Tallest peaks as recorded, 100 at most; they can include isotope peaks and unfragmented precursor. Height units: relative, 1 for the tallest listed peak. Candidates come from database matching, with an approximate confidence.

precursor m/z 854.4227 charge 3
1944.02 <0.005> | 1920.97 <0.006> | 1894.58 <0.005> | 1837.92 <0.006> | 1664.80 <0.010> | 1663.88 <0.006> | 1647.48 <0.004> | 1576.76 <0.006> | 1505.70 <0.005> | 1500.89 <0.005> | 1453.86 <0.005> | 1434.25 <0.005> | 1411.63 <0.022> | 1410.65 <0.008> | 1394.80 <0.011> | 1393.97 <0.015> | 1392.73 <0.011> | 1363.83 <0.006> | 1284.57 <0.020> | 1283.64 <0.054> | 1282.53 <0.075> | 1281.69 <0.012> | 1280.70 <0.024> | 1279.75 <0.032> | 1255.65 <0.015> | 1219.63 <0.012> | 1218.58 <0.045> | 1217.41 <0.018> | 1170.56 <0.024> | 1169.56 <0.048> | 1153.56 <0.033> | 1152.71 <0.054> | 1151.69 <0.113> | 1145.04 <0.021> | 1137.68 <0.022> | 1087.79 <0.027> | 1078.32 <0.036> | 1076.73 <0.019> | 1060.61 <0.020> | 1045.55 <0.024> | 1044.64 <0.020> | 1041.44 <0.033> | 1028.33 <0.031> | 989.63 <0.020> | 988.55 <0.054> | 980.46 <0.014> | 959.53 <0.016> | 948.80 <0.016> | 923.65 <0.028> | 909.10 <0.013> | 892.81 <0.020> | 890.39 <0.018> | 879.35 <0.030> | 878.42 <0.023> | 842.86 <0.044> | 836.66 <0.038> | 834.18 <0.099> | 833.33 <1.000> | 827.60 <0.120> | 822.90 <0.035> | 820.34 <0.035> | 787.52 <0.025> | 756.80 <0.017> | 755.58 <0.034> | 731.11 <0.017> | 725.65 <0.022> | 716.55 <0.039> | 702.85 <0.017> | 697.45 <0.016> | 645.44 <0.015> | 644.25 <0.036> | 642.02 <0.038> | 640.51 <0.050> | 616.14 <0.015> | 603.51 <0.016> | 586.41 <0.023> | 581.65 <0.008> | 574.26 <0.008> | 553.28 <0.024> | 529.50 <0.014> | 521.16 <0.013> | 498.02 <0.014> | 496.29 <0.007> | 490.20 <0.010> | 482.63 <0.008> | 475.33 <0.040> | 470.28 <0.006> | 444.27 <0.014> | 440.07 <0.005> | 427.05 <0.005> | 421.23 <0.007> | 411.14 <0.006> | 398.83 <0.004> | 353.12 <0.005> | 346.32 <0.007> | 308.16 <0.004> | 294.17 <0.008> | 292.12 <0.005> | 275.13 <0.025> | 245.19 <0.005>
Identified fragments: y_14-H2O²⁺ (833.33), y_8-H2O (827.60), y_10 (1151.69), b_11 (1282.53), y_10 13C (1152.71), y_9 (988.55), b_11 13C (1283.64), y_11²⁺ (640.51), b_10 (1169.56), y_5 (475.33), y_7 (716.55), b_11²⁺ (642.02), b_6 (644.25), b_9 (1041.44), y_11 (1279.75), b_15²⁺ (923.65), b_18²⁺ (1087.79), y_3 (275.13), b_13²⁺ (787.52), y_11 13C (1280.70), b_8 (878.42), y_6-NH3 (586.41), y_9 13C (989.63), b_6 13C (645.44)
Call: SRAEAESM[+15.9949]YQIKYE[+14.0157]ELQSLAGK, probability 50% / SRAEAESM[+15.9949]YQIKYEE[+14.0157]LQSLAGK, probability 35%
From protein: Keratin, type II cytoskeletal 8 (KRT8, P05787)
Measured neutral mass: 2560.246 Da

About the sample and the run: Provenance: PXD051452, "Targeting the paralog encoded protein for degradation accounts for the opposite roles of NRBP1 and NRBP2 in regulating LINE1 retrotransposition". The analysed material came from Homo sapiens. Sample conditions: strain: MCF-7; material: cells; extract: immunoprecipitate, in-gel trypsin digest. Proteins were digested with trypsin. Fragment tolerance: 0.5 m/z.